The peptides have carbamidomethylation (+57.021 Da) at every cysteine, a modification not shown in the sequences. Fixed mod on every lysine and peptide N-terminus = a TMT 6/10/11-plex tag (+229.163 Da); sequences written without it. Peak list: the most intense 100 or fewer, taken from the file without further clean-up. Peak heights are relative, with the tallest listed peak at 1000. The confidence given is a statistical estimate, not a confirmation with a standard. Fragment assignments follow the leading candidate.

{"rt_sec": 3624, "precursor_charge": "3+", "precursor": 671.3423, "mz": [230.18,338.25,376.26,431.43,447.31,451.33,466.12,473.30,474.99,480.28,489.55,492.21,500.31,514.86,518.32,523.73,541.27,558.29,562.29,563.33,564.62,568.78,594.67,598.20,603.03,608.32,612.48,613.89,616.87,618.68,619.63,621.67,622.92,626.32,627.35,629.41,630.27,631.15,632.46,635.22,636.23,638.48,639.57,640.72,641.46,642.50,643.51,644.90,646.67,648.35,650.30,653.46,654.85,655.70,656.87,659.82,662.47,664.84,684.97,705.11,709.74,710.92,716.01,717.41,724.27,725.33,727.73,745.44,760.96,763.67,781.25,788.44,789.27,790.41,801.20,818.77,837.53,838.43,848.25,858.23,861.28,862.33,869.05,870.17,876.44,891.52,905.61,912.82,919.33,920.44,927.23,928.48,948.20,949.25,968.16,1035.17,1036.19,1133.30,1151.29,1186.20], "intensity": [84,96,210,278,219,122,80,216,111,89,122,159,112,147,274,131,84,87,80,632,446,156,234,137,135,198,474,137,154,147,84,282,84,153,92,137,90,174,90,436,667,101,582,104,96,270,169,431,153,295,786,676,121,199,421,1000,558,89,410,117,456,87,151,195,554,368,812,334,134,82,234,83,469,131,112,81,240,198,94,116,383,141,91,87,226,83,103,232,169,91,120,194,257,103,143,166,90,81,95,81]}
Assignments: 338.25 is y2 | 451.33 is y3 | 474.99 is y7++ | 492.21 is b2 | 518.32 is y8++ | 563.33 is b3 | 568.78 is y9++ | 612.48 is y10++ | 644.90 is b10++ | 724.27 is y5 | 760.96 is y13++ | 781.25 is b12++ | 789.27 is b5 | 790.41 is b5 iso1 | 861.28 is y6 | 862.33 is y6 iso1 | 876.44 is b6 | 919.33 is b14++
Assignment: YVAPESTSSHCLLYR 99%
Chemical formula: C86[13C]4H139N22[15N]O27S | Calculated mass: 2011.0036 Da | Mass error: +0.7 ppm | Neutral mass: 2011.005 Da | Residues the ladder does not order: Y1-V2, P4-E5, C11-L12

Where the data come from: The specimen is from Homo sapiens. Sample conditions: run type: fraction series; material: hiPSC-derived pancreatic endocrine cells and adult pancreatic islets (mixed in TMT pool); extract: basic pH reversed-phase peptide fraction. Enzyme: trypsin. The spectra come from Orbitrap Fusion, and fragmentation was by CID. The fragment scans are low resolution (about ±0.5 m/z).